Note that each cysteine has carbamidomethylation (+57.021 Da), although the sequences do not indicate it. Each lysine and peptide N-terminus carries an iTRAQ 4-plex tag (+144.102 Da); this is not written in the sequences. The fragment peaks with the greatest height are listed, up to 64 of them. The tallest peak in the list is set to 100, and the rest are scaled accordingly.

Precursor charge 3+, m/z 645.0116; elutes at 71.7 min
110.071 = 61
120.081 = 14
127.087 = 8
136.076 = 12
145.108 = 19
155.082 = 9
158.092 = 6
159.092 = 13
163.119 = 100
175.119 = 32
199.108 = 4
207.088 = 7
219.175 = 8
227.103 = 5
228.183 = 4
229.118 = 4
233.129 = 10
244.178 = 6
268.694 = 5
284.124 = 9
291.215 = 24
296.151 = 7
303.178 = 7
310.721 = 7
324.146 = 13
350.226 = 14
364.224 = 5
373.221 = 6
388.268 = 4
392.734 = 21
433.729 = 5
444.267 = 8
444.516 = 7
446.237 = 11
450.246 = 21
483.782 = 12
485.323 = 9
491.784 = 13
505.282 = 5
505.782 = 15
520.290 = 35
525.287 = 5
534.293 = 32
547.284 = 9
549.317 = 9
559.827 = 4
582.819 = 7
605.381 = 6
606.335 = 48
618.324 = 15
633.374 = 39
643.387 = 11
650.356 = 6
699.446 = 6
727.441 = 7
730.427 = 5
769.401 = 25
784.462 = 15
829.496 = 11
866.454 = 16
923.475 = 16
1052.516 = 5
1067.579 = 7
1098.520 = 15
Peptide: KFYGPEGPYGVFAGR - very high
Monoisotopic mass: 1932.0138 Da; Precursor mass error: -0.4 ppm; Share of listed intensity explained: 38%; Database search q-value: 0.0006; Source protein: Membrane-associated progesterone receptor component 1 (PGRMC1, O00264); Location: 105-119; Order taken from the database: K1-Y3, A13-G14
Ion assignments: 606.335: y6; 534.293: b7++; 175.119: y1; 769.401: y7; 392.734: b4++; 450.246: y4; 866.454: y8; 923.475: y9; 505.782: b6++; 784.462: b4; 120.081: imm. F; 136.076: imm. Y; 549.317: y5; 284.124: int GPE; 727.441: b3; 582.819: b8++; 1067.579: b7; 303.178: y3; 158.092: y1-NH3; 699.446: a3; 1052.516: y10; 433.729: y8++; 364.224: b3++; 525.287: b7-H2O++

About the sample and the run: Sample from Homo sapiens. Quantitative proteomics comparing a metastatic clone of the colorectal cancer cell line HCT116 with its non-metastatic parent clone. Samples were iTRAQ 4-plex labelled (metastatic: 116/117. Experimental condition: strain: HCT116; material: cells; health: colorectal cancer; itraq mix: metastatic clone (116, 117) vs non-metastatic parent clone (114, 115). The digest was prepared with trypsin. Acquisition instrument: LTQ Orbitrap Velos.